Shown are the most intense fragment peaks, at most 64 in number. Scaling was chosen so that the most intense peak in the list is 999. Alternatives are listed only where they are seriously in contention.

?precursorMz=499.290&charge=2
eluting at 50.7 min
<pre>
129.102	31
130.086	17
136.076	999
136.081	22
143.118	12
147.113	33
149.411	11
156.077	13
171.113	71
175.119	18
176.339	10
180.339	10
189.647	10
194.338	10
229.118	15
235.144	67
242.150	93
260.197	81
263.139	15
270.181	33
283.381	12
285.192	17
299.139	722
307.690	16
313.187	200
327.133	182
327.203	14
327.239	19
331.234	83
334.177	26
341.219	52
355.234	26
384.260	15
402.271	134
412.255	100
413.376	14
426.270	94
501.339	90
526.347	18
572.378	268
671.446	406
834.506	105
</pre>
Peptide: YYVAVAALK
P(correct): 99%
Modifications: none | Bond coverage: 8 of 8 | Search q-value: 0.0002 | Protein match: Pyruvate dehydrogenase E1 component (THSYN_01165, A0A2K8U295) | Residues: 848-856 | Species: Candidatus Thiodictyon
Annotation:
y1-H2O 129.102
y1-NH3 130.086
imm Y 136.076
internal VA-CO 143.118
y1 147.113
internal VA 171.113
internal YV-CO 235.144
internal AVA 242.150
y2 260.197
internal YV 263.139
internal VAV 270.181
a2 299.139
internal AVAA 313.187
b2 327.133
y3 331.234
internal YVA 334.177
internal VAVA 341.219
internal VAAL 355.234
y4-H2O 384.260
y4 402.271
y5 501.339
y6 572.378
y7 671.446
y8 834.506

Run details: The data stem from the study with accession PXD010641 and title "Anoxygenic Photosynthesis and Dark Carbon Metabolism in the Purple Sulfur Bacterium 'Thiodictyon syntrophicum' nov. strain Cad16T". organism=Candidatus Thiodictyon syntrophicum str. Cad16. Experimental condition: strain: Cad16T; genome: GCA_002813775.1; material: cells from in situ dialysis bag culture; medium: autotrophic Pfennig's medium II; setting: Lake Cadagno chemocline, in situ. Cleaved with trypsin. Peptides were fragmented with HCD and the spectra were recorded on Q Exactive.